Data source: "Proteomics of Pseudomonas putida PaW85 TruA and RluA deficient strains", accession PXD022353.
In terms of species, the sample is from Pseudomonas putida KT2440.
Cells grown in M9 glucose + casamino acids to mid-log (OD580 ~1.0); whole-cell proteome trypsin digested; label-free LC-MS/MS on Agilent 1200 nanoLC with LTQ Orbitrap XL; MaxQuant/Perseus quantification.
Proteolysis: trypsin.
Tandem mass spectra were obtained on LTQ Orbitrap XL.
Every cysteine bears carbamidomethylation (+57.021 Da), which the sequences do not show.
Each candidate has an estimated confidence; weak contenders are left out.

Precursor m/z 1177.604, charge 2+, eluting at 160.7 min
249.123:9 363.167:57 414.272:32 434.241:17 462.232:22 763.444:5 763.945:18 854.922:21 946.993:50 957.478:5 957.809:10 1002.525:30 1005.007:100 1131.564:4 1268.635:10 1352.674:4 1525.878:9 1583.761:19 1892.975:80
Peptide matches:
1. TFNVPVITDVHEPYQAEPVAK (90%)
Mods: none; Formula: C108H164N26O33; Intensity explained: 67%; Source protein: 2-dehydro-3-deoxyphosphooctonate aldolase 1 (kdsA1, Q88MG0); Protein positions: 87-107; Taxon: Pseudomonas putida; Precursor neutral mass: 2353.193 Da; Order not fixed by the main ion series: T1-F2, P5-I7, T8-V10, P13-E17, P18-K21
Peak assignments:
ion	m/z
b2	249.123
b3	363.167
y4	414.272
a4	434.241
b4	462.232
y17(2+)	946.993
y9	1002.525
y10	1131.564
y11	1268.635
b12	1352.674
y14	1583.761
y17	1892.975